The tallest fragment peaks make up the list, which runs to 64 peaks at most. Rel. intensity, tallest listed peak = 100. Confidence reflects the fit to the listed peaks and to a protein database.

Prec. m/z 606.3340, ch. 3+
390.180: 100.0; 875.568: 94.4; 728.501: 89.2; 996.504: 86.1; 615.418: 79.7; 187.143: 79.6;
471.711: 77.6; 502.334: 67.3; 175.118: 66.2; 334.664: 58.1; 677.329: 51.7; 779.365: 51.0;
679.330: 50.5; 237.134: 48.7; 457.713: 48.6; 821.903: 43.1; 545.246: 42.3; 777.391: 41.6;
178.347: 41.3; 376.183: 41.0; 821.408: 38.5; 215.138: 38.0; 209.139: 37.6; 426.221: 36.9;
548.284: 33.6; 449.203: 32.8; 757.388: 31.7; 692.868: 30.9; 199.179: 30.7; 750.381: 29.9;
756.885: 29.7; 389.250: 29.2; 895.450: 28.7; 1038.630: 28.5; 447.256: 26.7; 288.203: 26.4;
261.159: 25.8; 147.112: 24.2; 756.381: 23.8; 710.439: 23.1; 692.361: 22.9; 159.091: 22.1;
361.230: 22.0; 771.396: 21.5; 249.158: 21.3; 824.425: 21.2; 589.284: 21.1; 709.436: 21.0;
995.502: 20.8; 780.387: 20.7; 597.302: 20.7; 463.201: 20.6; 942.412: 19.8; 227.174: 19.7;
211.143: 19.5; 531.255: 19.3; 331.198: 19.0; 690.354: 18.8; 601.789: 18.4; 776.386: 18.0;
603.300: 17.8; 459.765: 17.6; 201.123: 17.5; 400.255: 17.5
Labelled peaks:
y1 +R 175.118
y2 +L 288.203
y3 +T 389.250
y4 +L 502.334
y5 +I 615.418
y6 +L 728.501
y7 +F 875.568
y8 +Y 1038.630
b6²⁺ 390.180
b7 +Y 942.412
b7²⁺ 471.711
b8²⁺ +F 545.246
b9²⁺ +L 601.789
b7-NH3²⁺ 463.201
b12-NH3²⁺ 756.885
b12-NH3²⁺ M+1 757.388
Potential peptides: {"HRENNQYFLILTLR": "99%"}
Mods: none | Calculated monoisotopic mass: 1815.9744 Da | Explained intensity: 35% | Bonds covered: 8 of 13 | Organism: Arabidopsis thaliana | Measured neutral mass: 1815.980 Da | Order taken from the database: H1-Q6

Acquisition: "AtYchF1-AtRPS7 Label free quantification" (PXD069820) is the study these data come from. The specimen is from Arabidopsis thaliana. The sample was digested using trypsin. Fragmentation: HCD; instrument: Orbitrap Fusion Lumos.